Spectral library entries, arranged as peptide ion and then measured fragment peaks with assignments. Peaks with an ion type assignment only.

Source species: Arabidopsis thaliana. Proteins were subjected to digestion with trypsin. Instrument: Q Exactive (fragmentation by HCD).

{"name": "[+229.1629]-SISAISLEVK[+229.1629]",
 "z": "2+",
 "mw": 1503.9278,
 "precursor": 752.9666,
 "mzs": [201.123,230.169,289.206,317.200,330.164,376.274,402.290,412.276,430.284,475.342,489.320,499.303,517.315,560.356,561.352,586.375,588.353,604.384,673.438,701.437,717.470,743.963,744.463,760.463,770.454,771.468,788.467,804.499,883.535,901.547,917.581,988.622,1002.593,1030.592,1075.652,1129.661,1188.738],
 "intensities": [3,100,12,39,3,50,13,2,21,30,2,3,22,8,2,2,46,17,7,32,10,6,7,4,6,3,24,36,10,10,13,10,3,27,21,11,7],
 "annotation": ["int IS","whole tag","a(1)","b(1)","int SLE","y(1)","a(2)","b(2)-H2O","b(2)","y(2)","a(3)","b(3)-H2O","b(3)","a(4)","a(4) isotope","y(3)-H2O","b(4)","y(3)","a(5)","b(5)","y(4)","prec-H2O++","prec-H2O++ isotope","a(6)","b(6)-H2O","b(6)-H2O isotope","b(6)","y(5)","b(7)-H2O","b(7)","y(6)","y(7)","a(8)","b(8)","y(8)","b(9)","y(9)"]}
How sure: 99%